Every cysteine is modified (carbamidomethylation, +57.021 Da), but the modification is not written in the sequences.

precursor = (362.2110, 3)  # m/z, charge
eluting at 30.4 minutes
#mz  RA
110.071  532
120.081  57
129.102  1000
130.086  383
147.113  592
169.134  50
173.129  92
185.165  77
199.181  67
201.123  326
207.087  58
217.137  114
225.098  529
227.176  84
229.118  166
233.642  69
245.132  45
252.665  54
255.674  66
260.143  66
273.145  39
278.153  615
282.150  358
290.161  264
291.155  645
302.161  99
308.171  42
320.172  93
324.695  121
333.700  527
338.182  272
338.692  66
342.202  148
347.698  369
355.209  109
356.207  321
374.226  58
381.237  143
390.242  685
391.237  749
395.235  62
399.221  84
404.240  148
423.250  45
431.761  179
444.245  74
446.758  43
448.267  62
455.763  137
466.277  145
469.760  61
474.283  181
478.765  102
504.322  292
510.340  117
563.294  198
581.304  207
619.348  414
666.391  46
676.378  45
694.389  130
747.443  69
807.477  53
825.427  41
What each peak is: 147.113 is y1+ +K, 278.153 is y2+ +M, 391.237 is y3+ +L, 504.322 is y4+ +I, 252.665 is y4++, 619.348 is y5+ +D, 747.443 is y6+ +K, 374.226 is y6++, 474.283 is y8++ +SL, 225.098 is b2+ +HS, 338.182 is b3+ +L, 466.277 is b4+ +K, 233.642 is b4++, 581.304 is b5+ +D, 291.155 is b5++, 694.389 is b6+ +I, 347.698 is b6++, 807.477 is b7+ +L, 404.240 is b7++, 469.760 is b8++ +M, 129.102 is y1-H2O+, 130.086 is y1-NH3+, 260.143 is y2-H2O+, 207.087 is b2-H2O+, 320.172 is b3-H2O+, 448.267 is b4-H2O+, 563.294 is b5-H2O+, 282.150 is b5-H2O++, 676.378 is b6-H2O+, 338.692 is b6-H2O++, 395.235 is b7-H2O++, 666.391 is a6+, 356.207 is prec-H2O+++, 173.129 is int SL-CO, 199.181 is int IL-CO, 201.123 is int SL, 217.137 is int LM-CO, 227.176 is int IL, 229.118 is int DI, 245.132 is int LM, 342.202 is int DIL, 444.245 is int SLKD, 110.071 is imm(H)
First choice: HSLKDILMK
Match probability: 99%
PTMs: none
Chemical formula: C48H85N13O13S
Theoretical neutral mass: 1083.6111 Da
Bonds covered: 8 of 8
Observed mass: 1083.611 Da
Order not shown by the fragments: none

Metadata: The sample: run type: standard. Frag. method: HCD. Sample: chemically synthesised peptides.